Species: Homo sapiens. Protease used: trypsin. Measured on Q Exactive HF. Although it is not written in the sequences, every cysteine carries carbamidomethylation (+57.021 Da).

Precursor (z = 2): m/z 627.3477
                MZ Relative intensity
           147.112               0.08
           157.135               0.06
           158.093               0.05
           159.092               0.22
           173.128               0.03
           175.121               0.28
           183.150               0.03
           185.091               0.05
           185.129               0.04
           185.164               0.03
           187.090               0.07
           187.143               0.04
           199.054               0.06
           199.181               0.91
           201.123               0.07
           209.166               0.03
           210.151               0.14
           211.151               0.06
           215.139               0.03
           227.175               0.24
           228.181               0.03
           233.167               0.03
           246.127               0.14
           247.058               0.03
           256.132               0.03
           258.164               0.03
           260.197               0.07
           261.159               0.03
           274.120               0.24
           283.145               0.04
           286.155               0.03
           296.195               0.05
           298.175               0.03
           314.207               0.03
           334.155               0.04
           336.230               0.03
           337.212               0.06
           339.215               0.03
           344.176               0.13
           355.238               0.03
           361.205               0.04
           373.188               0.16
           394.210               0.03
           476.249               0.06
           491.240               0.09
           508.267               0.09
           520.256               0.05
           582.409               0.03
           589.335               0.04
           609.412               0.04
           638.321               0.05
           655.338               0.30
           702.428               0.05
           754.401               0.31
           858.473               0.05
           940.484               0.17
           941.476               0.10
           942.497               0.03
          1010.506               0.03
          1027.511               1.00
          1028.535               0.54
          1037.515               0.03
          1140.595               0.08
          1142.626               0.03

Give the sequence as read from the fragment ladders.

A precursor at m/z 627.3477 with charge 2+ means a neutral mass of 1252.681 Da.

From the C-terminus, the y series, with water plus one proton (19.018) as its origin:
y1 175.121: +156.103 = R
y2 361.205: +186.084 = W
y3 508.267: +147.062 = F
y4 655.338: +147.071 = F
y5 754.401: +99.063 = V
y6 940.484: +186.083 = W
y7 1027.511: +87.027 = S
y8 1140.595: +113.084 = L/I
Subtracting the last y ion from MH+: 113.09 = L/I

b ladder (N-terminus first), start = proton (1.007):
b2 227.175: +226.168 = perhaps L/I + L/I
b3 314.207: +87.032 = S

The peptide assignment is IISWVFFWR, for which the calculated mass is 1252.676 Da. Caveat: nothing in these steps tells L from I.

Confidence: very high
Fragment annotation: 175.121 y1 | 361.205 y2 | 508.267 y3 | 655.338 y4 | 754.401 y5 | 940.484 y6 | 1027.511 y7 | 1140.595 y8 | 227.175 b2 | 314.207 b3 | 158.093 y1-NH3 | 344.176 y2-NH3 | 491.240 y3-NH3 | 209.166 b2-H2O | 296.195 b3-H2O | 199.181 a2 | 173.128 internal IS-CO | 201.123 internal IS | 274.120 internal SW | 286.155 internal WV | 334.155 internal FW | 373.188 internal SWV | 394.210 internal VFF | 520.256 internal SWVF | 159.092 imm(W)